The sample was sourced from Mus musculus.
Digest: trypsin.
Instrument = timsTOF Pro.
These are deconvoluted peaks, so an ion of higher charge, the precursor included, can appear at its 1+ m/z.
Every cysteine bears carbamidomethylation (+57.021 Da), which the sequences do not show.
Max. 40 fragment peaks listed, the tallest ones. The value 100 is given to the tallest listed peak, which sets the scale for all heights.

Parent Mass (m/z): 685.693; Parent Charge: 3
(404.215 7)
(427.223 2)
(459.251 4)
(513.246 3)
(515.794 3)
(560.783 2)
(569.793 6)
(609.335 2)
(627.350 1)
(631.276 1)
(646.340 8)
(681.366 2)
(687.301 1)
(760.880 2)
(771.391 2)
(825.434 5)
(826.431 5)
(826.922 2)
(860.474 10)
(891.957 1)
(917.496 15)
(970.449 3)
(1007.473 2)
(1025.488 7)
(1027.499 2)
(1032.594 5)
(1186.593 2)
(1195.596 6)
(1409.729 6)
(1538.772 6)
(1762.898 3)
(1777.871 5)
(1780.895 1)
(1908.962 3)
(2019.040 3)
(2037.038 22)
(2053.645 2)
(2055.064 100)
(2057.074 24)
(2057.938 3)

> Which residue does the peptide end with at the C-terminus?
Lysine, written K.

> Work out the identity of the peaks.
404.215  y3 +EQK
646.340  y5 +EI
860.474  y6 +K(+86.04)
917.496  y7 +G
459.251  y7 2+
515.794  y8 2+ +L
627.350  b5
427.223  b7 2+ +PE
1025.488  b9 +GD
513.246  b9 2+
569.793  b10 2+ +L
1195.596  b11 +G
1409.729  b12 +K(+86.04)
1538.772  b13 +E
826.431  b14 2+ +I
1780.895  b15 +E
1908.962  b16 +Q
609.335  b5-H2O
1007.473  b9-H2O
560.783  b10-H2O 2+
760.880  b13-H2O 2+
1762.898  b15-H2O
2055.064  precursor

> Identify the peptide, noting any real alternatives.
EDLRLPEGDLGK(+86.04)EIEQK - good, 90%